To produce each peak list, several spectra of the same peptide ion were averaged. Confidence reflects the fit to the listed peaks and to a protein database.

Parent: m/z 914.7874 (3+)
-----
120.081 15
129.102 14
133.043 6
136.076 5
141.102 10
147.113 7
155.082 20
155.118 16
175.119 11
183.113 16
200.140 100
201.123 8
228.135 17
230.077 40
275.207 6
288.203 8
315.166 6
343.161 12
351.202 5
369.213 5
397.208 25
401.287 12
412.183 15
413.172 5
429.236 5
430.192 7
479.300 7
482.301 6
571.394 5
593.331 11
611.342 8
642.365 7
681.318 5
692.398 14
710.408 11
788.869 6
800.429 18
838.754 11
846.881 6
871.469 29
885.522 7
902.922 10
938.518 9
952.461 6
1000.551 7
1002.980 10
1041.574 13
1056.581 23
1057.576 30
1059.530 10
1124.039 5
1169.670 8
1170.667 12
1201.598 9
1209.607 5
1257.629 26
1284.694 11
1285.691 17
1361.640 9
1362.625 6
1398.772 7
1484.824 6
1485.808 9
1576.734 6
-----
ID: N[Deamidated]IPGLELTVLDSQC[Carbamidomethyl]C[Carbamidomethyl]GIAGTYGFKK
ID confidence: high, 99%
Alternative assignments: n/a
Molecular formula: C120H192N30O39S2 | Bond coverage: 16 of 24 | From protein: Anaerobic glycerol-3-phosphate dehydrogenase subunit C (glpC, P0A996) | Protein positions: 316-340 | Residues the ladder does not order: N1-I2, P3-L5, L10-D11, S12-Q13, G16-I17, G19-T20, G22-F23
Ion assignments: 147.113: y1; 275.207: y2; 479.300: y4; 642.365: y5; 800.429: y7; 871.469: y8; 1041.574: y10; 1201.598: y11; 1361.640: y12; 681.318: y12(2+); 1576.734: y14; 788.869: y14(2+); 902.922: y16(2+); 952.461: y17(2+); 1002.980: y18(2+); 1059.530: y19(2+); 1124.039: y20(2+); 1257.629: y23(2+); 838.754: y23(3+); 938.518: b9; 129.102: y1-H2O; 201.123: a2; 397.208: internal-PGLE; 429.236: internal-TVLD; 611.342: internal-PGLELT; 120.081: imm. F; 133.043: imm. C(cam); 136.076: imm. Y; 1362.625: y12 13C

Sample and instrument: Sample source (organism): Escherichia coli. Fragment ions were generated by HCD.